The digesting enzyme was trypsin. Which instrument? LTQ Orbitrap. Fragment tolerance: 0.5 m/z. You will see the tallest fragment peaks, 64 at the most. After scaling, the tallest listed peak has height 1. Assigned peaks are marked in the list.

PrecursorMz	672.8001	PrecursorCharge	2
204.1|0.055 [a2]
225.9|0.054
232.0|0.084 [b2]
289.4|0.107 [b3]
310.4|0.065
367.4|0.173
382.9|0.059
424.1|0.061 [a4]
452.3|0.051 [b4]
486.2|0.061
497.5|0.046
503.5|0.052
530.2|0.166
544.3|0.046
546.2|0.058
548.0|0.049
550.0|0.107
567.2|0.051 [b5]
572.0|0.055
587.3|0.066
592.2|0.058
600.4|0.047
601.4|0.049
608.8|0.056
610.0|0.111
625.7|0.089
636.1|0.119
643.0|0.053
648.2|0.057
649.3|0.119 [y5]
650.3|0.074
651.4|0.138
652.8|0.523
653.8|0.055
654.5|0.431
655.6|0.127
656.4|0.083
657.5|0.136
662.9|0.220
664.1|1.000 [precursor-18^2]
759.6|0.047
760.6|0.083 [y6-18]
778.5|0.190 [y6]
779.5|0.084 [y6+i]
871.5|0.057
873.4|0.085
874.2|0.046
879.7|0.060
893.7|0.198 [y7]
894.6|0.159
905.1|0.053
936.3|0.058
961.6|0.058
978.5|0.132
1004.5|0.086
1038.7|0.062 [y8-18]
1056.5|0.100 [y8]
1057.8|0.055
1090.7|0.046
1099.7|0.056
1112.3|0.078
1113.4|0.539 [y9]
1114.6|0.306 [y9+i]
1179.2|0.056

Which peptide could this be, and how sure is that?
C(cam)AGYDELYGYK(+6) - 0.98

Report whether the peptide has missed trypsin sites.
Zero.

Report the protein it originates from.
Phosphatidylinositol transfer protein SFH5 (SFH5, P47008), residues 27 to 37.